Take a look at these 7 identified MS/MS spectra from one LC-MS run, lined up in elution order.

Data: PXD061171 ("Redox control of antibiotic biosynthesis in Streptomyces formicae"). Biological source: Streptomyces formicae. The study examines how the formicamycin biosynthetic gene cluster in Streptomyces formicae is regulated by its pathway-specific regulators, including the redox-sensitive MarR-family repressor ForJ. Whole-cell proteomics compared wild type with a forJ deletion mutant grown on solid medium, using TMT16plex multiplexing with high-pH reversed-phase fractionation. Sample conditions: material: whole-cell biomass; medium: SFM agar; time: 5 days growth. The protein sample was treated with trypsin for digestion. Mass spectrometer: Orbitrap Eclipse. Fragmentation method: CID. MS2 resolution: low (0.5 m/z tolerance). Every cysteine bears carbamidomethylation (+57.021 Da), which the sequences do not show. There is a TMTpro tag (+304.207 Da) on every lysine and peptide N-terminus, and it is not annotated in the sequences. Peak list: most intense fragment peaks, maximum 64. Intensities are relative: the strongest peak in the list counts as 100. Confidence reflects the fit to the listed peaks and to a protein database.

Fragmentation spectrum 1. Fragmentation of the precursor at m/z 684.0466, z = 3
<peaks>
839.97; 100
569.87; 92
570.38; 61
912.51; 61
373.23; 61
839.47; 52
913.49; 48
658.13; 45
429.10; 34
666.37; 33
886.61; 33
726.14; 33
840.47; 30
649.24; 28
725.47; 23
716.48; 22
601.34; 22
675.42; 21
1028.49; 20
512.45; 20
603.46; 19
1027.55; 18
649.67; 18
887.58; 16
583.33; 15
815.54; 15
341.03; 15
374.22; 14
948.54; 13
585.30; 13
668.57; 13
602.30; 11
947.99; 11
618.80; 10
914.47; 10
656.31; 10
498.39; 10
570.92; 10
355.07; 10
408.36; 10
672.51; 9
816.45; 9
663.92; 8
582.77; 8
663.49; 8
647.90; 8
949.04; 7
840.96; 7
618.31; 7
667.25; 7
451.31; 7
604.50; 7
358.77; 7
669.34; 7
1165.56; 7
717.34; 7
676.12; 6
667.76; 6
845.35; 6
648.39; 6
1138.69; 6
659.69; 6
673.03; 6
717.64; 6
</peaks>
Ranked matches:
  GQLLVAHDPVDLDPTR [0.99]
Calculated monoisotopic mass: 2049.1179 Da; Matched intensity: 41%; Backbone bonds with an ion: 6 of 15; Species: Streptomyces formicae; Neutral mass: 2049.118 Da; Order not fixed by the main ion series: G1-L3, L4-A6, P9-D11, L12-D13, P14-R16
Assignments:
<peaks>
839.97; 100 = unassigned
569.87; 92 = b8^2
570.38; 61 = unassigned
912.51; 61 = y8
373.23; 61 = y3
839.47; 52 = b13^2
913.49; 48 = unassigned
658.13; 45 = unassigned
429.10; 34 = unassigned
666.37; 33 = unassigned
886.61; 33 = b6
726.14; 33 = unassigned
840.47; 30 = unassigned
649.24; 28 = unassigned
725.47; 23 = b11^2
716.48; 22 = b4 or y6
601.34; 22 = y5
675.42; 21 = unassigned
1028.49; 20 = unassigned
512.45; 20 = b7^2
603.46; 19 = b3
1027.55; 18 = y9
649.67; 18 = unassigned
887.58; 16 = b6 iso1
583.33; 15 = unassigned
815.54; 15 = b5 or y7
341.03; 15 = unassigned
374.22; 14 = y3 iso1
948.54; 13 = unassigned
585.30; 13 = unassigned
668.57; 13 = unassigned
602.30; 11 = y5 iso1
947.99; 11 = unassigned
618.80; 10 = y11^2 or b9^2
914.47; 10 = unassigned
656.31; 10 = unassigned
498.39; 10 = unassigned
570.92; 10 = unassigned
355.07; 10 = unassigned
408.36; 10 = y7^2 or b5^2
672.51; 9 = unassigned
816.45; 9 = unassigned
663.92; 8 = unassigned
582.77; 8 = y10^2
663.49; 8 = unassigned
647.90; 8 = unassigned
949.04; 7 = unassigned
840.96; 7 = unassigned
618.31; 7 = unassigned
667.25; 7 = unassigned
451.31; 7 = unassigned
604.50; 7 = b3 iso1
358.77; 7 = unassigned
669.34; 7 = unassigned
1165.56; 7 = unassigned
717.34; 7 = unassigned
676.12; 6 = unassigned
667.76; 6 = unassigned
845.35; 6 = unassigned
648.39; 6 = unassigned
1138.69; 6 = b8
659.69; 6 = unassigned
673.03; 6 = unassigned
717.64; 6 = unassigned
</peaks>

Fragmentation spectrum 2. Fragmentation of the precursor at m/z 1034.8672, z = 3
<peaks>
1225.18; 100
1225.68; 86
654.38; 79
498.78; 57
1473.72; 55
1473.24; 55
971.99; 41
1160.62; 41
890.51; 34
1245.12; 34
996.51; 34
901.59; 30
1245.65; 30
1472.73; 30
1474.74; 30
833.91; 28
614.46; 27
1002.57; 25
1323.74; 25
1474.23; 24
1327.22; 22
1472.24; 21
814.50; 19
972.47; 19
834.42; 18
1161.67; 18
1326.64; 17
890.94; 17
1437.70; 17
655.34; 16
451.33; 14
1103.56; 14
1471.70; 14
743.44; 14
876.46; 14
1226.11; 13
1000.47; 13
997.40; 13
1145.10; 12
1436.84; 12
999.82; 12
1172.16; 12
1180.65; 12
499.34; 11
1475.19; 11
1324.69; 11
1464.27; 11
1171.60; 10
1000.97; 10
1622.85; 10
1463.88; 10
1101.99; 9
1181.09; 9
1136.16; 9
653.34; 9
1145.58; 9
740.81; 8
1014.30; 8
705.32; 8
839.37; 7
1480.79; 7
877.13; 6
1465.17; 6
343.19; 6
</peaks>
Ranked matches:
  YADARN[Deamidated]GTLAAAGELYGTTSAEYK [0.95]
Calculated monoisotopic mass: 3101.5803 Da; Matched intensity: 57%; Backbone bonds with an ion: 14 of 23; Species: Streptomyces formicae; Neutral mass: 3101.580 Da; Order not fixed by the main ion series: Y1-D3, A4-N6, G7-A11, G13-E14
Assignments:
<peaks>
1225.18; 100 = y21^2
1225.68; 86 = unassigned
654.38; 79 = b3
498.78; 57 = b6^2
1473.72; 55 = unassigned
1473.24; 55 = unassigned
971.99; 41 = b16^2
1160.62; 41 = y8
890.51; 34 = b15^2
1245.12; 34 = b22^2
996.51; 34 = b6
901.59; 30 = y5
1245.65; 30 = unassigned
1472.73; 30 = unassigned
1474.74; 30 = unassigned
833.91; 28 = b14^2
614.46; 27 = y2
1002.57; 25 = y6
1323.74; 25 = y9
1474.23; 24 = unassigned
1327.22; 22 = unassigned
1472.24; 21 = unassigned
814.50; 19 = y4
972.47; 19 = unassigned
834.42; 18 = unassigned
1161.67; 18 = y8 iso1
1326.64; 17 = b23^2
890.94; 17 = unassigned
1437.70; 17 = unassigned
655.34; 16 = b3 iso1
451.33; 14 = y1
1103.56; 14 = y7
1471.70; 14 = unassigned
743.44; 14 = y3
876.46; 14 = unassigned
1226.11; 13 = unassigned
1000.47; 13 = b17^2
997.40; 13 = b6 iso1
1145.10; 12 = b20^2
1436.84; 12 = y10
999.82; 12 = unassigned
1172.16; 12 = unassigned
1180.65; 12 = b21^2 or y20-H2O^2
499.34; 11 = unassigned
1475.19; 11 = unassigned
1324.69; 11 = y9 iso1
1464.27; 11 = unassigned
1171.60; 10 = b21-H2O^2
1000.97; 10 = unassigned
1622.85; 10 = y12
1463.88; 10 = unassigned
1101.99; 9 = b19^2
1181.09; 9 = unassigned
1136.16; 9 = b20-H2O^2
653.34; 9 = unassigned
1145.58; 9 = unassigned
740.81; 8 = b12^2
1014.30; 8 = unassigned
705.32; 8 = b11^2
839.37; 7 = unassigned
1480.79; 7 = b12
877.13; 6 = unassigned
1465.17; 6 = unassigned
343.19; 6 = unassigned
</peaks>

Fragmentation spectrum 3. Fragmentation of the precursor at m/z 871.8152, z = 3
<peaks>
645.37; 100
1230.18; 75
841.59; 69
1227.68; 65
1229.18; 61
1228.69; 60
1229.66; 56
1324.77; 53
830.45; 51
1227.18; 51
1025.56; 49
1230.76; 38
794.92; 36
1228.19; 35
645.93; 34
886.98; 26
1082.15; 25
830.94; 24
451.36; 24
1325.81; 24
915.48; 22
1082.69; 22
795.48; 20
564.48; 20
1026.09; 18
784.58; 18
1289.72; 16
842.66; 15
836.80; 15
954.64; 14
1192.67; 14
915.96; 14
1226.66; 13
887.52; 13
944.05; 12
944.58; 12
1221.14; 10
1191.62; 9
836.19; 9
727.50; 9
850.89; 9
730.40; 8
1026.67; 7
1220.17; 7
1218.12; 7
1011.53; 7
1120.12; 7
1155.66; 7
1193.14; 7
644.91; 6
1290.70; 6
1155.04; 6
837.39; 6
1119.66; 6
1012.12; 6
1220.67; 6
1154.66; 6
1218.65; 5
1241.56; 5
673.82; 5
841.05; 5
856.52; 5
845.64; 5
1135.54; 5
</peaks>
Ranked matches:
  ATGRPGSWGDGIEAIGGYLK [0.99]
Calculated monoisotopic mass: 2612.4208 Da; Matched intensity: 44%; Backbone bonds with an ion: 11 of 19; Species: Streptomyces formicae; Neutral mass: 2612.424 Da; Order not fixed by the main ion series: T2-D10
Assignments:
<peaks>
645.37; 100 = b10^2
1230.18; 75 = unassigned
841.59; 69 = y5
1227.68; 65 = unassigned
1229.18; 61 = unassigned
1228.69; 60 = unassigned
1229.66; 56 = unassigned
1324.77; 53 = y10
830.45; 51 = b14^2
1227.18; 51 = unassigned
1025.56; 49 = b18^2 or y7
1230.76; 38 = unassigned
794.92; 36 = b13^2
1228.19; 35 = unassigned
645.93; 34 = unassigned
886.98; 26 = b15^2
1082.15; 25 = b19^2
830.94; 24 = unassigned
451.36; 24 = y1
1325.81; 24 = y10 iso1
915.48; 22 = b16^2
1082.69; 22 = unassigned
795.48; 20 = unassigned
564.48; 20 = y2
1026.09; 18 = unassigned
784.58; 18 = y4
1289.72; 16 = b10
842.66; 15 = y5 iso1
836.80; 15 = unassigned
954.64; 14 = y6
1192.67; 14 = unassigned
915.96; 14 = unassigned
1226.66; 13 = unassigned
887.52; 13 = unassigned
944.05; 12 = b17^2
944.58; 12 = unassigned
1221.14; 10 = unassigned
1191.62; 9 = unassigned
836.19; 9 = unassigned
727.50; 9 = y3
850.89; 9 = unassigned
730.40; 8 = b12^2
1026.67; 7 = unassigned
1220.17; 7 = unassigned
1218.12; 7 = unassigned
1011.53; 7 = unassigned
1120.12; 7 = unassigned
1155.66; 7 = unassigned
1193.14; 7 = unassigned
644.91; 6 = unassigned
1290.70; 6 = b10 iso1
1155.04; 6 = unassigned
837.39; 6 = unassigned
1119.66; 6 = y19^2
1012.12; 6 = unassigned
1220.67; 6 = unassigned
1154.66; 6 = y8
1218.65; 5 = unassigned
1241.56; 5 = unassigned
673.82; 5 = b11^2
841.05; 5 = unassigned
856.52; 5 = unassigned
845.64; 5 = unassigned
1135.54; 5 = unassigned
</peaks>

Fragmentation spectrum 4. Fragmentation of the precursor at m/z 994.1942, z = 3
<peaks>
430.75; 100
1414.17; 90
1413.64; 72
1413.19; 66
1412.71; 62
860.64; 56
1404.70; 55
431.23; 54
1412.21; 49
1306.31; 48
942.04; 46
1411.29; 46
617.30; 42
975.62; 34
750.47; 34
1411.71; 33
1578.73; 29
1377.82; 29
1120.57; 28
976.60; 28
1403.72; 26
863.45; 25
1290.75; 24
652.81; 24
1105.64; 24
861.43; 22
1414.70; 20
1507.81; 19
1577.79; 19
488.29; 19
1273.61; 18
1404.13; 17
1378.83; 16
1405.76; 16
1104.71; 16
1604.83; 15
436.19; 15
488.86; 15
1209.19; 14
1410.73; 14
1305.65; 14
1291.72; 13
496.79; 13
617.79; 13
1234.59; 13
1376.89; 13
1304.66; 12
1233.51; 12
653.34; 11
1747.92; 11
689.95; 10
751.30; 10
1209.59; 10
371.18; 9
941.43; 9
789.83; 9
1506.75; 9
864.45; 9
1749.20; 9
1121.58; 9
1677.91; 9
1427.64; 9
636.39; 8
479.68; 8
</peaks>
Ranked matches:
  MEANLEQLAVAESWEN[Deamidated]GKPVR [0.98]
Calculated monoisotopic mass: 2979.5621 Da; Matched intensity: 35%; Backbone bonds with an ion: 16 of 20; Species: Streptomyces formicae; Neutral mass: 2979.561 Da; Order not fixed by the main ion series: E2-A3, E6-Q7, G17-K18, P19-V20
Assignments:
<peaks>
430.75; 100 = y5^2
1414.17; 90 = unassigned
1413.64; 72 = unassigned
1413.19; 66 = unassigned
1412.71; 62 = unassigned
860.64; 56 = y5
1404.70; 55 = unassigned
431.23; 54 = unassigned
1412.21; 49 = unassigned
1306.31; 48 = unassigned
942.04; 46 = unassigned
1411.29; 46 = unassigned
617.30; 42 = unassigned
975.62; 34 = y6
750.47; 34 = b4
1411.71; 33 = unassigned
1578.73; 29 = unassigned
1377.82; 29 = y9
1120.57; 28 = b7
976.60; 28 = unassigned
1403.72; 26 = unassigned
863.45; 25 = b5
1290.75; 24 = y8
652.81; 24 = unassigned
1105.64; 24 = unassigned
861.43; 22 = unassigned
1414.70; 20 = unassigned
1507.81; 19 = unassigned
1577.79; 19 = y11
488.29; 19 = y6^2
1273.61; 18 = y20^2 or y8-NH3
1404.13; 17 = b20^2
1378.83; 16 = y9 iso1
1405.76; 16 = unassigned
1104.71; 16 = y7
1604.83; 15 = unassigned
436.19; 15 = b1
488.86; 15 = unassigned
1209.19; 14 = unassigned
1410.73; 14 = unassigned
1305.65; 14 = b18^2
1291.72; 13 = y8 iso1
496.79; 13 = unassigned
617.79; 13 = unassigned
1234.59; 13 = unassigned
1376.89; 13 = unassigned
1304.66; 12 = b9
1233.51; 12 = unassigned
653.34; 11 = unassigned
1747.92; 11 = y13
689.95; 10 = unassigned
751.30; 10 = b4 iso1
1209.59; 10 = unassigned
371.18; 9 = y3
941.43; 9 = unassigned
789.83; 9 = y11^2
1506.75; 9 = y10
864.45; 9 = b5 iso1
1749.20; 9 = unassigned
1121.58; 9 = b7 iso1
1677.91; 9 = unassigned
1427.64; 9 = unassigned
636.39; 8 = b3
479.68; 8 = unassigned
</peaks>

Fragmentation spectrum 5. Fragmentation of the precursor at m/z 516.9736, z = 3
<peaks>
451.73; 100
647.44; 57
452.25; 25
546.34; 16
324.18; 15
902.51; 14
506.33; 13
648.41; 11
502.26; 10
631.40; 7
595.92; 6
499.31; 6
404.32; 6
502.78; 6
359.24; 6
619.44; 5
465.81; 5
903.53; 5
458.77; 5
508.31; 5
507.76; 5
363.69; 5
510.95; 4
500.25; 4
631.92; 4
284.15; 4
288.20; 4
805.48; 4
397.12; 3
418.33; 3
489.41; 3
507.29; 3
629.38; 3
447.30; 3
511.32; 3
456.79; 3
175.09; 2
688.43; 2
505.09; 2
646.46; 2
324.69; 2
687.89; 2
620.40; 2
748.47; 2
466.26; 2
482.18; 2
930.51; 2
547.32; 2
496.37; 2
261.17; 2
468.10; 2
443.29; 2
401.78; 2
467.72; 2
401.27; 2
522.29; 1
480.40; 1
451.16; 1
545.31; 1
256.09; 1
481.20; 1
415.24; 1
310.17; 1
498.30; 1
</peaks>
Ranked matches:
  AAVTPGELFALR [0.99]
Calculated monoisotopic mass: 1547.8996 Da; Matched intensity: 70%; Backbone bonds with an ion: 10 of 11; Species: Streptomyces formicae; Neutral mass: 1547.899 Da; Order not fixed by the main ion series: A1-A2
Assignments:
<peaks>
451.73; 100 = y8^2
647.44; 57 = b4
452.25; 25 = unassigned
546.34; 16 = b3
324.18; 15 = b4^2
902.51; 14 = y8
506.33; 13 = y4
648.41; 11 = b4 iso1
502.26; 10 = y9^2
631.40; 7 = b10^2
595.92; 6 = b9^2
499.31; 6 = unassigned
404.32; 6 = unassigned
502.78; 6 = unassigned
359.24; 6 = y3
619.44; 5 = y5
465.81; 5 = b7^2
903.53; 5 = y8 iso1
458.77; 5 = unassigned
508.31; 5 = unassigned
507.76; 5 = unassigned
363.69; 5 = unassigned
510.95; 4 = unassigned
500.25; 4 = unassigned
631.92; 4 = unassigned
284.15; 4 = unassigned
288.20; 4 = y2
805.48; 4 = y7
397.12; 3 = unassigned
418.33; 3 = unassigned
489.41; 3 = unassigned
507.29; 3 = y4 iso1
629.38; 3 = b4-H2O
447.30; 3 = b2
511.32; 3 = unassigned
456.79; 3 = unassigned
175.09; 2 = y1
688.43; 2 = unassigned
505.09; 2 = unassigned
646.46; 2 = unassigned
324.69; 2 = unassigned
687.89; 2 = b11^2
620.40; 2 = y5 iso1
748.47; 2 = y6
466.26; 2 = unassigned
482.18; 2 = unassigned
930.51; 2 = b7
547.32; 2 = b3 iso1
496.37; 2 = unassigned
261.17; 2 = unassigned
468.10; 2 = unassigned
443.29; 2 = unassigned
401.78; 2 = unassigned
467.72; 2 = unassigned
401.27; 2 = unassigned
522.29; 1 = unassigned
480.40; 1 = unassigned
451.16; 1 = unassigned
545.31; 1 = unassigned
256.09; 1 = unassigned
481.20; 1 = unassigned
415.24; 1 = unassigned
310.17; 1 = unassigned
498.30; 1 = unassigned
</peaks>

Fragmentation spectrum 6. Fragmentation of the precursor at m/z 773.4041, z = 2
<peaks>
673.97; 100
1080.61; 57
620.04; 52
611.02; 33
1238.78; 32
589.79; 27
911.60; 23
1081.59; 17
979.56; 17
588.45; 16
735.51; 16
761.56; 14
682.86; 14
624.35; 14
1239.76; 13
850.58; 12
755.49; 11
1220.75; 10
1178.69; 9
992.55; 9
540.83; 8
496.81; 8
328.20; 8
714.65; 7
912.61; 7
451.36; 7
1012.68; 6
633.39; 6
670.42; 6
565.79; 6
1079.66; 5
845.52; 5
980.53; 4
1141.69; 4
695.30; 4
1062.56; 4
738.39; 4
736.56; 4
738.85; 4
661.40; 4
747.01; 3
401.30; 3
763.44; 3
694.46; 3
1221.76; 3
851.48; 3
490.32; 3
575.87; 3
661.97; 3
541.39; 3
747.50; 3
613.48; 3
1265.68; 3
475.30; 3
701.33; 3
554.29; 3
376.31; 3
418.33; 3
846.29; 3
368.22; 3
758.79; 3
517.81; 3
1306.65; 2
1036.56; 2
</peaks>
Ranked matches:
  AGGVGAQFWSVY [0.90]
Calculated monoisotopic mass: 1544.7948 Da; Matched intensity: 6%; Backbone bonds with an ion: 6 of 11; Neutral mass: 1544.794 Da; Order not fixed by the main ion series: V4-Q7, V11-Y12
Assignments:
<peaks>
673.97; 100 = unassigned
1080.61; 57 = unassigned
620.04; 52 = unassigned
611.02; 33 = unassigned
1238.78; 32 = unassigned
589.79; 27 = unassigned
911.60; 23 = unassigned
1081.59; 17 = unassigned
979.56; 17 = unassigned
588.45; 16 = unassigned
735.51; 16 = unassigned
761.56; 14 = unassigned
682.86; 14 = unassigned
624.35; 14 = unassigned
1239.76; 13 = unassigned
850.58; 12 = unassigned
755.49; 11 = unassigned
1220.75; 10 = unassigned
1178.69; 9 = b9
992.55; 9 = b8
540.83; 8 = unassigned
496.81; 8 = unassigned
328.20; 8 = unassigned
714.65; 7 = unassigned
912.61; 7 = unassigned
451.36; 7 = unassigned
1012.68; 6 = unassigned
633.39; 6 = unassigned
670.42; 6 = unassigned
565.79; 6 = unassigned
1079.66; 5 = unassigned
845.52; 5 = b7
980.53; 4 = unassigned
1141.69; 4 = unassigned
695.30; 4 = unassigned
1062.56; 4 = unassigned
738.39; 4 = unassigned
736.56; 4 = unassigned
738.85; 4 = unassigned
661.40; 4 = unassigned
747.01; 3 = unassigned
401.30; 3 = unassigned
763.44; 3 = unassigned
694.46; 3 = unassigned
1221.76; 3 = unassigned
851.48; 3 = unassigned
490.32; 3 = b3
575.87; 3 = unassigned
661.97; 3 = unassigned
541.39; 3 = unassigned
747.50; 3 = unassigned
613.48; 3 = unassigned
1265.68; 3 = b10
475.30; 3 = unassigned
701.33; 3 = y5
554.29; 3 = y4
376.31; 3 = b1
418.33; 3 = unassigned
846.29; 3 = unassigned
368.22; 3 = y3
758.79; 3 = unassigned
517.81; 3 = unassigned
1306.65; 2 = unassigned
1036.56; 2 = unassigned
</peaks>

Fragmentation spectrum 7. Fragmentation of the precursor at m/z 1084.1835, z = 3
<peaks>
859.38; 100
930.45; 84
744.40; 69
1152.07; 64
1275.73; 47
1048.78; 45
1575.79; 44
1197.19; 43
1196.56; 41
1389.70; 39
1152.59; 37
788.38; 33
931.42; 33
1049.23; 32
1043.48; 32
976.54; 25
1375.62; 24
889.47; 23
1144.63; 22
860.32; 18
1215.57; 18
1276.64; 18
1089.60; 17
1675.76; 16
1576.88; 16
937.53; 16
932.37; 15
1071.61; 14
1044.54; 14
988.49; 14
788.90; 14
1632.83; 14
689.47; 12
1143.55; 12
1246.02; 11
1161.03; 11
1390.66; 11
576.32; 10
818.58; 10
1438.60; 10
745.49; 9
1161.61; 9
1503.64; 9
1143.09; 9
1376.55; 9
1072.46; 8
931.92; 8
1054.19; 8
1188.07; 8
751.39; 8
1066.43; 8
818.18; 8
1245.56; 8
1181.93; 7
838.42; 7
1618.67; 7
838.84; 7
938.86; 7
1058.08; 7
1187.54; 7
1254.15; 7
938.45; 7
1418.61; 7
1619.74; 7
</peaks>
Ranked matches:
  DGVIEASLWNWGN[Deamidated]GACATIADPNSAAER [0.95]
Calculated monoisotopic mass: 3249.5321 Da; Matched intensity: 73%; Backbone bonds with an ion: 19 of 27; Species: Streptomyces formicae; Neutral mass: 3249.529 Da; Order not fixed by the main ion series: D1-V3, G14-A15, P22-A25, A26-R28
Assignments:
<peaks>
859.38; 100 = y8
930.45; 84 = y9
744.40; 69 = y7
1152.07; 64 = b19-H2O^2
1275.73; 47 = b9
1048.78; 45 = unassigned
1575.79; 44 = b11
1197.19; 43 = unassigned
1196.56; 41 = b20^2
1389.70; 39 = b10
1152.59; 37 = unassigned
788.38; 33 = b11^2
931.42; 33 = unassigned
1049.23; 32 = unassigned
1043.48; 32 = y10
976.54; 25 = b7
1375.62; 24 = y13
889.47; 23 = b6
1144.63; 22 = y11
860.32; 18 = y8 iso1
1215.57; 18 = y12
1276.64; 18 = b9 iso1
1089.60; 17 = b8
1675.76; 16 = y17
1576.88; 16 = b11 iso1
937.53; 16 = unassigned
932.37; 15 = unassigned
1071.61; 14 = b8-H2O
1044.54; 14 = y10 iso1
988.49; 14 = y19^2
788.90; 14 = unassigned
1632.83; 14 = b12
689.47; 12 = b4
1143.55; 12 = unassigned
1246.02; 11 = unassigned
1161.03; 11 = b19^2
1390.66; 11 = b10 iso1
576.32; 10 = b3
818.58; 10 = b5
1438.60; 10 = b25^2
745.49; 9 = y7 iso1
1161.61; 9 = unassigned
1503.64; 9 = y15
1143.09; 9 = unassigned
1376.55; 9 = y13 iso1
1072.46; 8 = b8-H2O iso1
931.92; 8 = unassigned
1054.19; 8 = b17^2
1188.07; 8 = unassigned
751.39; 8 = unassigned
1066.43; 8 = unassigned
818.18; 8 = unassigned
1245.56; 8 = unassigned
1181.93; 7 = y22^2
838.42; 7 = y17^2
1618.67; 7 = y16
838.84; 7 = unassigned
938.86; 7 = unassigned
1058.08; 7 = unassigned
1187.54; 7 = b20-H2O^2
1254.15; 7 = b21^2
938.45; 7 = unassigned
1418.61; 7 = unassigned
1619.74; 7 = y16 iso1
</peaks>